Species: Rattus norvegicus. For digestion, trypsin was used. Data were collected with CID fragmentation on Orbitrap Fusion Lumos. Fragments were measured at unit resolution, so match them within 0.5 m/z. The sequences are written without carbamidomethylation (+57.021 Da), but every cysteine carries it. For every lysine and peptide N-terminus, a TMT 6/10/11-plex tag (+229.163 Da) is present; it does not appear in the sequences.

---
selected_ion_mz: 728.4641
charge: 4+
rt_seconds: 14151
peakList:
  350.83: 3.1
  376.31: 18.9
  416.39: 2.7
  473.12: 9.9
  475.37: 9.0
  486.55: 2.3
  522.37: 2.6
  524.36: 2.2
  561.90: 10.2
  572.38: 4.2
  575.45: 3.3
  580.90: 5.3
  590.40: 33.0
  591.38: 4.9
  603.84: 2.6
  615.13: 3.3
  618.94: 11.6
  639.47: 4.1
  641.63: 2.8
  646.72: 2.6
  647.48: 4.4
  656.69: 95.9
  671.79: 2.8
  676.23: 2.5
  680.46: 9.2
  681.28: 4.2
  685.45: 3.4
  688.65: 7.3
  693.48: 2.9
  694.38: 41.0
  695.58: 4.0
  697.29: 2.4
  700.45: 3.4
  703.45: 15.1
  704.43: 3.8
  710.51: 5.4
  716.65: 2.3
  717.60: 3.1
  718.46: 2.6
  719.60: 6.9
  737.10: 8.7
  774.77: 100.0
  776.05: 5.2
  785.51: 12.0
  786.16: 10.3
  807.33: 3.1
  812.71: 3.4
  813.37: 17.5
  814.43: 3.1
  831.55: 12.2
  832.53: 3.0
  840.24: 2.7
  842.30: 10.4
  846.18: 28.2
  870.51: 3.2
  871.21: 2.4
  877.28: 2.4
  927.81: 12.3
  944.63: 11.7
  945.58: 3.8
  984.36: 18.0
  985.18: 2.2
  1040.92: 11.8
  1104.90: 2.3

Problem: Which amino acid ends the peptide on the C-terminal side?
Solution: Lysine (K).

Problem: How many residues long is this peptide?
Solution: Residue count: 21.

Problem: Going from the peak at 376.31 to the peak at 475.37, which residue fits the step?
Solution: Subtraction gives 99.06, which matches the residue mass of valine (V) (99.07).

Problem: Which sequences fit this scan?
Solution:
#1 KLPPGPTPLPIIGNILQIDVK 0.99

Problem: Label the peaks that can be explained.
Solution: y1 376.31, y2 475.37, y3 590.40, y4 703.45, y5 831.55, y6 944.63, y6²⁺ 473.12, b2 700.45, b2²⁺ 350.83, b9²⁺ 680.46, b11²⁺ 785.51, b12²⁺ 842.30, b14²⁺ 927.81, b15²⁺ 984.36, b16²⁺ 1040.92, b17²⁺ 1104.90, y3-H2O 572.38, y4-H2O 685.45, y3 isotope 591.38, y4 isotope 704.43, y5 isotope 832.53, y6 isotope 945.58